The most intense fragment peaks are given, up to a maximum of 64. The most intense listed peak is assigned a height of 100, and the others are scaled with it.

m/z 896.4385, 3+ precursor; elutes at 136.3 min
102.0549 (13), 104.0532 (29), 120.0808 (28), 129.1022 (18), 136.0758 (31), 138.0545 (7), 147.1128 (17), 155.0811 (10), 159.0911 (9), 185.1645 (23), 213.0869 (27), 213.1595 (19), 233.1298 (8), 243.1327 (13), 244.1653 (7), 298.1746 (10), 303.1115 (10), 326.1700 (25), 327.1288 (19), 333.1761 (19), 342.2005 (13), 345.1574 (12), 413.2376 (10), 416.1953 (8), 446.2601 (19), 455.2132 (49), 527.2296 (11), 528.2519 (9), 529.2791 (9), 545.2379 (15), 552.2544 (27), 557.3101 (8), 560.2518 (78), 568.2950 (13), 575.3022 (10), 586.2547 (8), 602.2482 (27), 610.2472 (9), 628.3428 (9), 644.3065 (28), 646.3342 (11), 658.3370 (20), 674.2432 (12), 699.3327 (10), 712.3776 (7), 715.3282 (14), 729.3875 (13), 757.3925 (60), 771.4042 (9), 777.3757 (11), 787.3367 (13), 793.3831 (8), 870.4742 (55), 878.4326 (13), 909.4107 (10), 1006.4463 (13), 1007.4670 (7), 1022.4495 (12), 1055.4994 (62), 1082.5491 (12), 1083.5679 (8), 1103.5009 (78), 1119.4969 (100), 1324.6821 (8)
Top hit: VIEAC[Carbamidomethyl]ALLPDLEM[Oxidation]LPGGDMAEIGEK (more likely than not); else VIEAC[Carbamidomethyl]ALLPDLEMLPGGDM[Oxidation]AEIGEK (less likely)
The site of the modification is ambiguous.
Measured neutral mass: 2686.294 Da
Fragment annotation (best match):
| m/z | ion |
|---|---|
| 102.0549 | immonium E |
| 104.0532 | immonium M |
| 129.1022 | y1-18 |
| 147.1128 | y1 |
| 185.1645 | a2 |
| 213.1595 | b2 |
| 303.1115 | int. AC[Carbamidomethyl]A |
| 326.1700 | int. LPD |
| 327.1288 | int. PGGD |
| 333.1761 | y3 |
| 342.2005 | b3 |
| 345.1574 | int. C[Carbamidomethyl]AL |
| 413.2376 | b4 |
| 416.1953 | int. AC[Carbamidomethyl]AL |
| 446.2601 | y4 |
| 455.2132 | int. PDLE |
| 552.2544 | y11^2 |
| 575.3022 | y5 |
| 602.2482 | int. PDLEM[Oxidation] |
| 644.3065 | b6 |
| 646.3342 | y6 |
| 715.3282 | int. PDLEM[Oxidation]L |
| 757.3925 | b7 |
| 777.3757 | y7 |
| 870.4742 | b8 |
| 909.4107 | y17^2 |
| 1006.4463 | y10 |
| 1082.5491 | b10 |
| 1103.5009 | y11 |
| 1324.6821 | b12 |

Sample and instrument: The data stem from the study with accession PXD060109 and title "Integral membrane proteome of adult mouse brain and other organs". Source organism: Mus musculus. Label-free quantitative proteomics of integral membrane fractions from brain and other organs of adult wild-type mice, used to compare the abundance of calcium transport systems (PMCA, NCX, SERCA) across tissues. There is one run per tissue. Sample details: genotype: wild type; material: kidney; extract: integral membrane fraction (carbonate-extracted); time: adult. Proteolytic enzyme: trypsin.